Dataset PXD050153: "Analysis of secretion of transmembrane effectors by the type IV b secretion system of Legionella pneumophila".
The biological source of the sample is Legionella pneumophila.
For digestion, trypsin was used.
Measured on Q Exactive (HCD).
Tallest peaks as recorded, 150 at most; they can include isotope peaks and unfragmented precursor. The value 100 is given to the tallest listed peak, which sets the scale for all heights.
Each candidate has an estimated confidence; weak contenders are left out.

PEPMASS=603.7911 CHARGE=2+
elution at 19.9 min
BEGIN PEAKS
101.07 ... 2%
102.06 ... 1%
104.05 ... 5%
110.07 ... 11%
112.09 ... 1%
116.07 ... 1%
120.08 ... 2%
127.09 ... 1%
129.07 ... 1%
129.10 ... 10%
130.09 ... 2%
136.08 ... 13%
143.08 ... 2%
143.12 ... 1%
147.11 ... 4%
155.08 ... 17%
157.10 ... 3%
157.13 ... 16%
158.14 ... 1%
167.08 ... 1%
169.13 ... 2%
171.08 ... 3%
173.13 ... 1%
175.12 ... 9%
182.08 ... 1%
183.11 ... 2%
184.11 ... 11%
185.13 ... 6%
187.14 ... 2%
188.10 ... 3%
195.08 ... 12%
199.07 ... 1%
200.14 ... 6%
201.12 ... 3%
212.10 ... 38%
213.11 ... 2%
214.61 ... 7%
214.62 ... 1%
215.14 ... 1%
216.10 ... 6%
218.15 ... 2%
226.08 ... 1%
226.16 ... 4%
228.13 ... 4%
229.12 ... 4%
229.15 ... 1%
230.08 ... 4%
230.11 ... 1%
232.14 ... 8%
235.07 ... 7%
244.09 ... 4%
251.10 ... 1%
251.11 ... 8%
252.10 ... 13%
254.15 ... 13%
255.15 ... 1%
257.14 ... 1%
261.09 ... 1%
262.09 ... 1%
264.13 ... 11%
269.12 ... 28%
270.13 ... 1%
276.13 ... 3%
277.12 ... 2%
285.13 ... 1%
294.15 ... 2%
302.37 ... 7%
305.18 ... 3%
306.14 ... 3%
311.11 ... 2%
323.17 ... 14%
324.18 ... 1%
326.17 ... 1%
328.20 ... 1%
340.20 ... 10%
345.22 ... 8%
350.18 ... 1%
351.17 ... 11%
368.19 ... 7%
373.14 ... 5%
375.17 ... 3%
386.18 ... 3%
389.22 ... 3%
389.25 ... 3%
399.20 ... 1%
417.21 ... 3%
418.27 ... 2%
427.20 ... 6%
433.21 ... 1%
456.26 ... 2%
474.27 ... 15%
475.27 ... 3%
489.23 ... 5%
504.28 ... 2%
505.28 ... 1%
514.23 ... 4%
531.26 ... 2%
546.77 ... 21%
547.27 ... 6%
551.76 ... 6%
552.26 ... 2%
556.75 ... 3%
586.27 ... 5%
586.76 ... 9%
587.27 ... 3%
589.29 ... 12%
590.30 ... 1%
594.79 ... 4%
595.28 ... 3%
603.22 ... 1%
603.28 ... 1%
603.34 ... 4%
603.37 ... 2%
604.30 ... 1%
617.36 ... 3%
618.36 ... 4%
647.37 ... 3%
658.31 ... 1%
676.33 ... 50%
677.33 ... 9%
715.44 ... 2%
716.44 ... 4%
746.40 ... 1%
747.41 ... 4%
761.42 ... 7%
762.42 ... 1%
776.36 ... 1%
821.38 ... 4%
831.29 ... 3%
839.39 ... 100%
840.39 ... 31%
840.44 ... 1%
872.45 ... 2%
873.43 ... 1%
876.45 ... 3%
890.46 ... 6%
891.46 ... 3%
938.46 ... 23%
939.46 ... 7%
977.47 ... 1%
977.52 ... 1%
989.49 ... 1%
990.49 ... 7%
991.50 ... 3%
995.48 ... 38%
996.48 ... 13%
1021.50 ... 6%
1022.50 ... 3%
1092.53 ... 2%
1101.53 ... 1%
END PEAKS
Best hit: NPGVYSDELGR (prob. 99%)
Matched intensity: 65%
Bonds covered: 10 of 10
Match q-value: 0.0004
Residues whose order the peaks leave open: none
Explained peaks: 175.12 y1 +R | 232.14 y2 +G | 345.22 y3 +L | 474.27 y4 +E | 589.29 y5 +D | 676.33 y6 +S | 839.39 y7 +Y | 938.46 y8 +V | 995.48 y9 +G | 1092.53 y10 +P | 546.77 y10²⁺ | 212.10 b2 +NP | 269.12 b3 +G | 368.19 b4 +V | 531.26 b5 +Y | 328.20 y3-NH3 | 456.26 y4-H2O | 658.31 y6-H2O | 821.38 y7-H2O | 977.47 y9-H2O | 489.23 y9-H2O²⁺ | 195.08 b2-NH3 | 251.11 b3-H2O | 252.10 b3-NH3 | 350.18 b4-H2O | 351.17 b4-NH3 | 514.23 b5-NH3 | 184.11 a2 | 340.20 a4 | 594.79 parent-H2O²⁺ | 127.09 internal PG-CO | 129.10 internal GV-CO | 155.08 internal PG | 157.10 internal GV | 251.10 internal YS | 254.15 internal PGV | 417.21 internal PGVY | 102.06 immonium E | 112.09 immonium R-NH3 | 136.08 immonium Y | 213.11 b2 13C | 255.15 internal PGV 13C | 270.13 b3 13C | 475.27 y4 13C | 547.27 y10²⁺ 13C | 590.30 y5 13C | 595.28 parent-H2O²⁺ 13C | 677.33 y6 13C | 840.39 y7 13C | 939.46 y8 13C | 996.48 y9 13C